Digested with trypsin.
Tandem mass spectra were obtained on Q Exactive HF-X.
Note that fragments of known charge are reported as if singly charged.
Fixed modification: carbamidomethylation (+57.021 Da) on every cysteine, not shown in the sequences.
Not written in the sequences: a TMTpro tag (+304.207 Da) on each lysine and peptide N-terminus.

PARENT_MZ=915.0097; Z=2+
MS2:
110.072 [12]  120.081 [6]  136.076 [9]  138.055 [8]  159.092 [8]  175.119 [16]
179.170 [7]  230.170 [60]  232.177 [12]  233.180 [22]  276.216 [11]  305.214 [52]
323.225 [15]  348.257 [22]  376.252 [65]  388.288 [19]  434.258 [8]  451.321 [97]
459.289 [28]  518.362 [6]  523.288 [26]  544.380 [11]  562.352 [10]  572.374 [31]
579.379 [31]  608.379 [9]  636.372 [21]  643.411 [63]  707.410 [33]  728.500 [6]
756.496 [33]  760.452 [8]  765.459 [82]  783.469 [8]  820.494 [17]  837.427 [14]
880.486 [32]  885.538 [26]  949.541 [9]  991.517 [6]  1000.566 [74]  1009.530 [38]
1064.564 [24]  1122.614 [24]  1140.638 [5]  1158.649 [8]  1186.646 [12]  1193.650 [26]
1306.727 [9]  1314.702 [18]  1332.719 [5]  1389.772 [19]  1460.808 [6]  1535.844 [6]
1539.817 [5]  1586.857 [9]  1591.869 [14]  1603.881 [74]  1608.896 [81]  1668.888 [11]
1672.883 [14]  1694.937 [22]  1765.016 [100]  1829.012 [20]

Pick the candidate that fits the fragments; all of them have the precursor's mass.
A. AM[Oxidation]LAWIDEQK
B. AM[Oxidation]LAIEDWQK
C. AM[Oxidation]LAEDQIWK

B = AM[Oxidation]LAIEDWQK.

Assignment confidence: 0.99
Marked peaks: y1 (451.32); y2 (579.38); y3 (765.46); y4 (880.49); y5 (1009.53); y6 (1122.61); y7 (1193.65); y8 (1306.73); b1 (376.25); b2 (523.29); b3 (636.37); b4 (707.41); b5 (820.49); b6 (949.54); b7 (1064.56); y2-17 (562.35); y5-18 (991.52); y9-64 (1389.77); b2-64 (459.29); b3-64 (572.37); b4-64 (643.41); b5-64 (756.50); b6-64 (885.54); b7-64 (1000.57); b8-64 (1186.65); b9-64 (1314.70); a1 (348.26); a3 (608.38); parent (1829.01); immonium W (159.09); cleaved tag (305.21)